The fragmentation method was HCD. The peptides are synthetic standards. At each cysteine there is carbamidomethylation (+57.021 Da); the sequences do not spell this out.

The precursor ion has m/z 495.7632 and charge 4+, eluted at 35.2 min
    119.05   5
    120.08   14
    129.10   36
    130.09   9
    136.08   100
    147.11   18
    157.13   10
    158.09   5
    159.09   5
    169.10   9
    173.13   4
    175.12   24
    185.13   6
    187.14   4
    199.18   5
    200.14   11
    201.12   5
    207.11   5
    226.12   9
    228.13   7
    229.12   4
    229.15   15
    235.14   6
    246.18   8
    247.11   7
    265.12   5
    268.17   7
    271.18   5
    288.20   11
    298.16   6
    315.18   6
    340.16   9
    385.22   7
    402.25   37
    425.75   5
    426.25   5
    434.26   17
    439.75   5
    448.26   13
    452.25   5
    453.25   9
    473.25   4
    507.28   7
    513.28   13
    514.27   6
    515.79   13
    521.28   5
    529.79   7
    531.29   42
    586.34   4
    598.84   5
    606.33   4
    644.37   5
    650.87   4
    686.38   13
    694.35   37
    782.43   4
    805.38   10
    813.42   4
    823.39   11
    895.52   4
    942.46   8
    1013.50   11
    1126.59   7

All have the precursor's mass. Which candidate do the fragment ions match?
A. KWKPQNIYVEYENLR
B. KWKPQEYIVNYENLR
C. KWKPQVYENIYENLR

A = KWKPQNIYVEYENLR. Matched b and y ions per candidate: 12 for A, 7 for B and 7 for C.

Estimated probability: 99%
Ion assignments: immonium Y = 136.08, b2^2 = 158.09, immonium W = 159.09, y1 = 175.12, internal NI-CO = 200.14, internal VE-CO = 201.12, internal PQ = 226.12, internal NI = 228.13, internal VE = 229.12, y2-NH3 = 271.18, y2 = 288.20, b2-NH3 = 298.16, b2 = 315.18, internal PQN = 340.16, y3-NH3 = 385.22, y3 = 402.25, b3-NH3 = 426.25, b7-NH3^2 = 439.75, b7^2 = 448.26, internal PQNI = 453.25, y4-H2O = 513.28, b8-NH3^2 = 521.28, b8^2 = 529.79, y4 = 531.29, y5 = 694.35, b6 = 782.43, y6-H2O = 805.38, y6 = 823.39, b7 = 895.52